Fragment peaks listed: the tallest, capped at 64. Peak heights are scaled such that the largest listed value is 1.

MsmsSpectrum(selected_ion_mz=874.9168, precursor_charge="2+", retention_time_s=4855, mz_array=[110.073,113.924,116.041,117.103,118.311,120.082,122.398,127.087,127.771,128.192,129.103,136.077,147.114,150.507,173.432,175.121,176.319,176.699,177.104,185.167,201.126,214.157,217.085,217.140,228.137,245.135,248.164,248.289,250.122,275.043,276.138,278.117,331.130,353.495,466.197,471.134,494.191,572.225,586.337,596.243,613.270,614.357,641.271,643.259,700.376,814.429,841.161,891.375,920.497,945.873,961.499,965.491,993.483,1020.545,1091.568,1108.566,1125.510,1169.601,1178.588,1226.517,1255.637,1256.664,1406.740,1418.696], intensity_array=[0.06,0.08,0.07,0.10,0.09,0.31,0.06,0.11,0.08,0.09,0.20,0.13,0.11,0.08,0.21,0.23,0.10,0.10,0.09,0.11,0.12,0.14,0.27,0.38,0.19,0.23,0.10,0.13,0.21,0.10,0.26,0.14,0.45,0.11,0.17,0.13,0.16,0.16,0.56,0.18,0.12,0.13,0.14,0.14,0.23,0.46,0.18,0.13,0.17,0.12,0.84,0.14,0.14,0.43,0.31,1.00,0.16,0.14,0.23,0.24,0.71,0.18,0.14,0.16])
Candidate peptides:
* SENYFFFNNPVNTR	0.99
Molecular formula: C80H109N21O24 | Mass error: +13.5 ppm | Explained intensity: 47% | Cleavages seen: 9 of 13 | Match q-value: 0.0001 | Measured neutral mass: 1747.819 Da
Explained peaks: y1 at 175.121, y5 at 586.337, y6 at 700.376, y7 at 814.429, y8 at 961.499, y9 at 1108.566, y10 at 1255.637, y11 at 1418.696, b2 at 217.085, b3 at 331.130, b4 at 494.191, b5 at 641.271, a4 at 466.197, a5 at 613.270, internal-NY-CO at 250.122, internal-NY at 278.117, immonium F at 120.082, immonium Y at 136.077

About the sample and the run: Digest: trypsin. Fragmentation was carried out by HCD, with Orbitrap Fusion as the instrument.